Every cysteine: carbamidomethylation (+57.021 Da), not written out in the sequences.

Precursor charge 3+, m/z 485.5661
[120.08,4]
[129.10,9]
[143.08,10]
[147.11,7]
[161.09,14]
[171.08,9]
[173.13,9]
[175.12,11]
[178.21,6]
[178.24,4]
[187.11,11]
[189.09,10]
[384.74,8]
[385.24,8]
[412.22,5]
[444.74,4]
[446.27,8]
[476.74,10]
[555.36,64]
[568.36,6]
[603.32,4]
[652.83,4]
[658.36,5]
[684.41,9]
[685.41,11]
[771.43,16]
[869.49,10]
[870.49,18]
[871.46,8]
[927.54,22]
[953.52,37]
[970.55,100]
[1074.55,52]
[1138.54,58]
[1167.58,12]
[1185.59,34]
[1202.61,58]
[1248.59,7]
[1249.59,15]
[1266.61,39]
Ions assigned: y1 +R (175.12), y6++ (412.22), y7++ +E (476.74), y8 +W (1138.54), y9 +Q (1266.61), b2 +ST (189.09), y5-CH4SO (603.32), y7-CH4SO++ (444.74), y8-CH4SO (1074.55), y9-CH4SO (1202.61), y9-H2O (1248.59), y9-NH3 (1249.59), b2-H2O (171.08), a2 (161.09), immonium F (120.08)
Best candidate: STQWERPTFM[Oxidation]R (prob. 0.99)
Modified residues: oxidation on M10 | Chemical formula: C63H95N19O19S | Precursor error: -0.5 ppm | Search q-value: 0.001 | Order taken from the database: S1-T2, R6-M10

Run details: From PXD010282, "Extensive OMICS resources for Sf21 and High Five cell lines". Species in the dataset: Spodoptera frugiperda and Trichoplusia ni. Recorded for this sample: strain: High Five; material: cells; extract: tryptic peptides, high pH reversed-phase prefractionated; method: MaxQuant Andromeda peak list, HCD FTMS. The protease here was trypsin. Charge deconvolution was applied to those fragments whose charge was readable.